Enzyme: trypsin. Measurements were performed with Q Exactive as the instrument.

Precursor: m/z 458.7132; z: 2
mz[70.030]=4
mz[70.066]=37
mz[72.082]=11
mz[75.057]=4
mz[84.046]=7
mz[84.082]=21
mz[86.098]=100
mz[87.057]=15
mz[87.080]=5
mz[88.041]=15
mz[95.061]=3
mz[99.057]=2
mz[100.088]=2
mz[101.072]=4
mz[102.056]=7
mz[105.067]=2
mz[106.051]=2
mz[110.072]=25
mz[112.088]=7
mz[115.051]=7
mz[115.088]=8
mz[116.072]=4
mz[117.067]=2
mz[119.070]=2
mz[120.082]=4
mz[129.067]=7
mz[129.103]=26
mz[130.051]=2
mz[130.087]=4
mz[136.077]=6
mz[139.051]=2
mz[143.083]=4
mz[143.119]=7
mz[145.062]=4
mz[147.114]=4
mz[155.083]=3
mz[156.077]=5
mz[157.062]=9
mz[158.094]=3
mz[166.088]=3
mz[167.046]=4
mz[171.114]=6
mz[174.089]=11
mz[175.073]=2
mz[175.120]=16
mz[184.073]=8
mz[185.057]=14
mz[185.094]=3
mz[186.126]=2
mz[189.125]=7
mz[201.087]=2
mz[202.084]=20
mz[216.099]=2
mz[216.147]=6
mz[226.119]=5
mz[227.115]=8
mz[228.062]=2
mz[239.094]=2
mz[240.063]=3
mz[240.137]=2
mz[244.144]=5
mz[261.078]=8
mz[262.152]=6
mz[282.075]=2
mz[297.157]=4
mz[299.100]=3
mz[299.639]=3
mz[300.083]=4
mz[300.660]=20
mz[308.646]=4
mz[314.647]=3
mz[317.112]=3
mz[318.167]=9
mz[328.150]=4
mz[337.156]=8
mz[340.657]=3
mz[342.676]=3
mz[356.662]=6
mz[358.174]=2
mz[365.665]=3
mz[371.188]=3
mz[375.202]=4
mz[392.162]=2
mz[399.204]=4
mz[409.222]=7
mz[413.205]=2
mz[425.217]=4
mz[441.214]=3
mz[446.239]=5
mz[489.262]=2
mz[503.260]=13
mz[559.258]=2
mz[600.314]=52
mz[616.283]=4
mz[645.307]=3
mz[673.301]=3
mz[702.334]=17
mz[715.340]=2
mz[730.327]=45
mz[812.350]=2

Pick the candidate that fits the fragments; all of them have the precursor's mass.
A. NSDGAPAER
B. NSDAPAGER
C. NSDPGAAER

Choice C, NSDPGAAER. Matched fragment ions of the b and y series: 8 for A, 7 for B and 10 for C.

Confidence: 99%
Identified fragments: {"immonium P": 70.07, "immonium E-H2O": 84.05, "a1": 87.06, "immonium D": 88.04, "immonium E": 102.06, "immonium R-NH3": 112.09, "y1-NH3": 158.09, "a2": 174.09, "y1": 175.12, "b2-H2O": 184.07, "b2-NH3": 185.06, "b2": 202.08, "internal-PGA": 226.12, "internal-PGAA": 297.16, "b3-H2O": 299.10, "b3-NH3": 300.08, "y6^2": 300.66, "b3": 317.11, "y7^2": 358.17, "y3": 375.20, "y4": 446.24, "y5": 503.26, "y6": 600.31, "y7": 715.34}